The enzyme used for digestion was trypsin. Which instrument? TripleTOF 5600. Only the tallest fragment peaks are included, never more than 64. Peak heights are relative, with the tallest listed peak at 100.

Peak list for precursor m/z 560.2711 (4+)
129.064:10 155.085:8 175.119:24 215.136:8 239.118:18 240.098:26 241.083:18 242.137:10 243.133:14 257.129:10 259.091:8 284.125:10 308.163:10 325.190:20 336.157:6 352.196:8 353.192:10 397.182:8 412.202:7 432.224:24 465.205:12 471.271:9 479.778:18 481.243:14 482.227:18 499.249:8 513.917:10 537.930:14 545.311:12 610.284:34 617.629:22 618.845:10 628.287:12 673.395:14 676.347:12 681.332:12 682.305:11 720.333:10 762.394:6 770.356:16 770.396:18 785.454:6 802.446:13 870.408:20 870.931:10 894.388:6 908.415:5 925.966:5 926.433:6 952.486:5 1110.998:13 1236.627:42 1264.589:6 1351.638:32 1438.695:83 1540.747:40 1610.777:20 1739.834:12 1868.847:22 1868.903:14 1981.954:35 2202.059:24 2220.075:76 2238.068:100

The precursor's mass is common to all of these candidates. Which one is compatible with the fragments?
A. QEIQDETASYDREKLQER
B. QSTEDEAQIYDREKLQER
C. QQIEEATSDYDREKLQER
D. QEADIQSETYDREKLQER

C, QQIEEATSDYDREKLQER.

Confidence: almost certain, 99%
Peak annotations: y1 (175.12); b2-H2O (239.12); b2-NH3 (240.10); internal-EE-H2O (241.08); internal-IE (243.13); b2 (257.13); internal-EE (259.09); b3-H2O (352.20); y3 (432.22); y7-NH3^2 (471.27); y7^2 (479.78); b4-H2O (481.24); b4-NH3 (482.23); b4 (499.25); y12^3 (513.92); y4 (545.31); b5-H2O (610.28); b5 (628.29); y5 (673.40); y10^2 (676.35); b6-H2O (681.33); b6-NH3 (682.31); y6 (802.45); y14^2 (870.41); y15-NH3^2 (926.43); y9 (1236.63); y10 (1351.64); y11 (1438.70); y13 (1610.78); y14 (1739.83); y15 (1868.85); y16 (1981.95); precursor (2238.07)